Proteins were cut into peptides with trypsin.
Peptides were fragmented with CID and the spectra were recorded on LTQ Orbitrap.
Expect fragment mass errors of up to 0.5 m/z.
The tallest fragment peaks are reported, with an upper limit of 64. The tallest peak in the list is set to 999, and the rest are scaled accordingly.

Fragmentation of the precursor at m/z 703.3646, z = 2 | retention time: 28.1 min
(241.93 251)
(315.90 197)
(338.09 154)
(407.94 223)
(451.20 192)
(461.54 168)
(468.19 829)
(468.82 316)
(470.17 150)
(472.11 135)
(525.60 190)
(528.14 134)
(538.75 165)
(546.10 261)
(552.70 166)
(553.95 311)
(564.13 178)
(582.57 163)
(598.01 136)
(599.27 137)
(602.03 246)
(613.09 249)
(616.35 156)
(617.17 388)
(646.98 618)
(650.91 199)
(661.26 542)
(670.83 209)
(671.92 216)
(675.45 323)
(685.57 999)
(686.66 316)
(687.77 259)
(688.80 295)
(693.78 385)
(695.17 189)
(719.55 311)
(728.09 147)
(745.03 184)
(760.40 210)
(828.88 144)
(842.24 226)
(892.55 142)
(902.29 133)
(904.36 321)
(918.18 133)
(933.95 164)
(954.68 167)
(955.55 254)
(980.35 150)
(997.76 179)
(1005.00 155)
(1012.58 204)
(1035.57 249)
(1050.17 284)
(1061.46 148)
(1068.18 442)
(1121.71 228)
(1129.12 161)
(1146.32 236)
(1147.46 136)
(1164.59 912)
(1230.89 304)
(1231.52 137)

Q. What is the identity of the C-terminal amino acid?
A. R (arginine).

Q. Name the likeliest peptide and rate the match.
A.
* IQEMDQPIIYR (prob. 99%)

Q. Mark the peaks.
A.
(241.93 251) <b(2)>
(315.90 197) <?>
(338.09 154) <y(2)>
(407.94 223) <?>
(451.20 192) <y(3)>
(461.54 168) <?>
(468.19 829) <?>
(468.82 316) <?>
(470.17 150) <?>
(472.11 135) <?>
(525.60 190) <?>
(528.14 134) <?>
(538.75 165) <?>
(546.10 261) <?>
(552.70 166) <?>
(553.95 311) <?>
(564.13 178) <y(4)>
(582.57 163) <?>
(598.01 136) <?>
(599.27 137) <b(5)-H2O>
(602.03 246) <?>
(613.09 249) <?>
(616.35 156) <?>
(617.17 388) <b(5)>
(646.98 618) <y(10)^2>
(650.91 199) <?>
(661.26 542) <y(5)>
(670.83 209) <?>
(671.92 216) <?>
(675.45 323) <?>
(685.57 999) <?>
(686.66 316) <?>
(687.77 259) <?>
(688.80 295) <?>
(693.78 385) <?>
(695.17 189) <?>
(719.55 311) <?>
(728.09 147) <b(6)-NH3>
(745.03 184) <b(6)>
(760.40 210) <?>
(828.88 144) <?>
(842.24 226) <b(7)>
(892.55 142) <?>
(902.29 133) <?>
(904.36 321) <y(7)>
(918.18 133) <?>
(933.95 164) <?>
(954.68 167) <?>
(955.55 254) <b(8)>
(980.35 150) <?>
(997.76 179) <?>
(1005.00 155) <?>
(1012.58 204) <?>
(1035.57 249) <y(8)>
(1050.17 284) <?>
(1061.46 148) <?>
(1068.18 442) <?>
(1121.71 228) <?>
(1129.12 161) <?>
(1146.32 236) <?>
(1147.46 136) <?>
(1164.59 912) <y(9)>
(1230.89 304) <?>
(1231.52 137) <b(10)>

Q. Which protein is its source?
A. SNF2 family DNA or RNA helicase (C8U37_10916, A0A2T5IKA2), residues 201 to 211.

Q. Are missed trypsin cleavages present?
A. Count: 0.

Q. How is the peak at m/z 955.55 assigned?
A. m/z 955.55 is assigned as b(8), that is, the first 8 residues (IQEMDQPI), charge 1+.

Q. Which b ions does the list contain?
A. b2, b5, b6, b7, b8 and b10.